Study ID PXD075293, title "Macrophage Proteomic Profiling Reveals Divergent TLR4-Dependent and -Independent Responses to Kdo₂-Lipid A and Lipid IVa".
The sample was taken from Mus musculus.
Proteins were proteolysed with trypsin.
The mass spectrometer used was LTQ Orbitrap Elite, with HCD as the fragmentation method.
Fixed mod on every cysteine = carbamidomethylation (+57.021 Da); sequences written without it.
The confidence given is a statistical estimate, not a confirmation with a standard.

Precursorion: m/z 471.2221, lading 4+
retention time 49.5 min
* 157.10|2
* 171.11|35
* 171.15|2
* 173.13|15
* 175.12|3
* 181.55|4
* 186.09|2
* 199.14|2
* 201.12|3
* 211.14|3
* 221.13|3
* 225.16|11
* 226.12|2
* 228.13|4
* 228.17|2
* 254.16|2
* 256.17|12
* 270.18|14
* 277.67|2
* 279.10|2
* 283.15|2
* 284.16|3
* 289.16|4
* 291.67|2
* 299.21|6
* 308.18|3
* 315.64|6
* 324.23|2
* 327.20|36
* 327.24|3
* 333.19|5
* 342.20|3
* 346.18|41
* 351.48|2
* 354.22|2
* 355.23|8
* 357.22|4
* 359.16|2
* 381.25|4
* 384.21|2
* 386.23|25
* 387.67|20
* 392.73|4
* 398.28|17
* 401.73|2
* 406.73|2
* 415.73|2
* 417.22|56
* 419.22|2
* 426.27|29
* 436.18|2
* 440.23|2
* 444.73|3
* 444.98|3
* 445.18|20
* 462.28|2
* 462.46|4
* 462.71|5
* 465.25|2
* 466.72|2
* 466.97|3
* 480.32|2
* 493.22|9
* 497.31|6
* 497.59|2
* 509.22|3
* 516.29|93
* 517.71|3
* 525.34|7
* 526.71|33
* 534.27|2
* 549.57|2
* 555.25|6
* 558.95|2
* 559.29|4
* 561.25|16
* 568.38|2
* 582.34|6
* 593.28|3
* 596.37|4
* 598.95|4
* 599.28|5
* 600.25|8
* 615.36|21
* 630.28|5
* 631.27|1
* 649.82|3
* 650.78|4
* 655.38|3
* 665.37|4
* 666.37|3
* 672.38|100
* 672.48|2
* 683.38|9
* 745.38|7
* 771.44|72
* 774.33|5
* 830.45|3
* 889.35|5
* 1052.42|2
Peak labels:
y1 175.12
y3 333.19
y4 493.22
y5 630.28
y5++ 315.64
y6++ 359.16
y7 774.33
y7++ 387.67
y8 889.35
y8++ 445.18
y9 1052.42
y9++ 526.71
y9+++ 351.48
y10++ 600.25
y11++ 650.78
y13+++ 509.22
y14+++ 561.25
y15+++ 598.95
b2 201.12
b3 357.22
b5 582.34
b5++ 291.67
b6 683.38
b6++ 342.20
b7 830.45
b7++ 415.73
y8-H2O++ 436.18
y9-H2O++ 517.71
b6-H2O 665.37
b7-H2O++ 406.73
a2 173.13
precursor-H2O++++ 466.72
precursor-NH3++++ 466.97
y15+++ 13C 599.28
Best hit: SLRPQTFYDGSHCSAR, high
Mods: only the fixed ones; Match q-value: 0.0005; From protein: S-methyl-5'-thioadenosine phosphorylase (Mtap, Q9CQ65); Location: 118-133; Taxon: Mus musculus; Observed mass: 1880.859 Da; Residues the ladder does not order: P4-Q5, S14-A15